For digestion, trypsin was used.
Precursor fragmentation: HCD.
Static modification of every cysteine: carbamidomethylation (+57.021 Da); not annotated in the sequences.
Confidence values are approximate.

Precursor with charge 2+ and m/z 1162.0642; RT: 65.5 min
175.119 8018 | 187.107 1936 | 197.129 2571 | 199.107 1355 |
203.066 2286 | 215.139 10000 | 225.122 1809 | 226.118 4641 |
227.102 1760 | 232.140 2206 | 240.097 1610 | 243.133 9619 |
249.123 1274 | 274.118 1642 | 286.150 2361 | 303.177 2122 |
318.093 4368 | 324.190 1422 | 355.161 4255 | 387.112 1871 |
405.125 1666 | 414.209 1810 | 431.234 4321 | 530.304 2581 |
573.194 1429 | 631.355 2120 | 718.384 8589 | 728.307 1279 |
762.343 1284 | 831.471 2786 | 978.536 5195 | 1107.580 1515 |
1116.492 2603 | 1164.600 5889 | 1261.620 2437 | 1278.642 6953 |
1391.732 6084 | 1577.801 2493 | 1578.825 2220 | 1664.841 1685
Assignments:
* 175.119 = y1
* 303.177 = y2
* 431.234 = y3
* 530.304 = y4
* 631.355 = y5
* 718.384 = y6
* 831.471 = y7
* 978.536 = y8
* 1107.580 = y9
* 1164.600 = y10
* 1278.642 = y11
* 1391.732 = y12
* 1577.801 = y13
* 1664.841 = y14
* 243.133 = b2
* 286.150 = y2-NH3
* 414.209 = y3-NH3
* 1261.620 = y11-NH3
* 225.122 = b2-H2O
* 324.190 = b3-H2O
* 728.307 = b7-H2O
* 215.139 = a2
* 187.107 = internal VS
* 203.066 = internal SD
* 274.118 = internal SW
* 318.093 = internal SDD
* 405.125 = internal SDDS
Candidates:
1. ELVSDDSWLNGEFISTVQQR, very high, 99%
Modified residues: none; Elemental formula: C101H155N27O36; Precursor mass error: +0.4 ppm; Matched intensity: 78%; Bond coverage: 15 of 19; Order not shown by the fragments: E1-L2, V3-D6